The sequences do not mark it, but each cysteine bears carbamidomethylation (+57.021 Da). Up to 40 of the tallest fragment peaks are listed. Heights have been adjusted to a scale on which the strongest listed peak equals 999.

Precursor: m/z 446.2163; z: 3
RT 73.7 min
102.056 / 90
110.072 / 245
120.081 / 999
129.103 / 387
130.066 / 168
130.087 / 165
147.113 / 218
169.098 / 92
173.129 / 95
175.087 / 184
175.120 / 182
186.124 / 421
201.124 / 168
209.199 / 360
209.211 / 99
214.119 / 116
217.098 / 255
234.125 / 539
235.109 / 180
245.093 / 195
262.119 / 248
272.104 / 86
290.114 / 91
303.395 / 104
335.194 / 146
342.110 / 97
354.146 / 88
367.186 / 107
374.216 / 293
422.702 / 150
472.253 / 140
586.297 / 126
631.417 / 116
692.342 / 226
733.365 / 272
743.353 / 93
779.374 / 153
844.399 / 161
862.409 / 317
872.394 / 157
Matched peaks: {"102.056": "Imm-E", "110.072": "Imm-H", "120.081": "Imm-F", "129.103": "y1-H2O+", "130.087": "y1-NH3+", "147.113": "y1+", "186.124": "NV-CO internal", "214.119": "NV internal", "234.125": "a2+", "245.093": "b2-NH3+", "262.119": "b2+", "335.194": "y3+", "367.186": "y6++", "422.702": "y7-H2O++", "472.253": "y4+", "586.297": "y5+", "733.365": "y6+", "844.399": "y7-H2O+", "862.409": "y7+"}
Match: NFNVEFNHSTK
Conf.: almost certain, 99%
Elemental formula: C59H85N17O19
Theoretical neutral mass: 1335.6208 Da
Precursor mass error: +4.7 ppm
Bond coverage: 7 of 10
Organism: Drosophila melanogaster
Precursor neutral mass: 1335.627 Da
Order taken from the database: N1-F2, N3-V4, S9-T10

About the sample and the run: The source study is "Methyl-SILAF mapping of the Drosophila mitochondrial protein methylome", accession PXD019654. Sample source (organism): Drosophila melanogaster. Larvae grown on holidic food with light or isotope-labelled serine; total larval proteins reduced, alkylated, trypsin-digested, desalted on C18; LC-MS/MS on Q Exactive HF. The digest was prepared with trypsin. Fragmentation used: HCD.